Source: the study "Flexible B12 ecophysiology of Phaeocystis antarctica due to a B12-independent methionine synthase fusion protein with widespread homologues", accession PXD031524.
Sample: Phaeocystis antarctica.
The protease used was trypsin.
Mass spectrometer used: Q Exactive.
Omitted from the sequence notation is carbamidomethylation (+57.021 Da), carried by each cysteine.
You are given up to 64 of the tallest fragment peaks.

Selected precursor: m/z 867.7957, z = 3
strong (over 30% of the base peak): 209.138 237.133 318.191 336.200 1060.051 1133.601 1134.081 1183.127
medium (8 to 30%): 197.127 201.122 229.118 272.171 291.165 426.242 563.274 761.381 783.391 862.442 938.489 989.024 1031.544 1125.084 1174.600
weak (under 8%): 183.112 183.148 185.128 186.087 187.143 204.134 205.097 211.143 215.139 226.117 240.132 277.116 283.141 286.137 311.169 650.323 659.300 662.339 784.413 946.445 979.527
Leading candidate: HVVFGSVTGGMDVVK(me3)AIEAVGSQSGK (less likely)
Ion assignments: 183.11: internal VT-H2O, 185.13: internal AI, 201.12: internal VT, 204.13: y2, 205.10: internal FG, 209.14: a2, 237.13: b2, 291.17: y3, 318.19: b3-H2O, 336.20: b3, 563.27: y6, 662.34: y7, 938.49: y19²⁺, 979.53: y20-NH3²⁺, 1031.54: y21²⁺, 1060.05: y22²⁺, 1125.08: y23-NH3²⁺, 1133.60: y23²⁺, 1174.60: y24-NH3²⁺, 1183.13: y24²⁺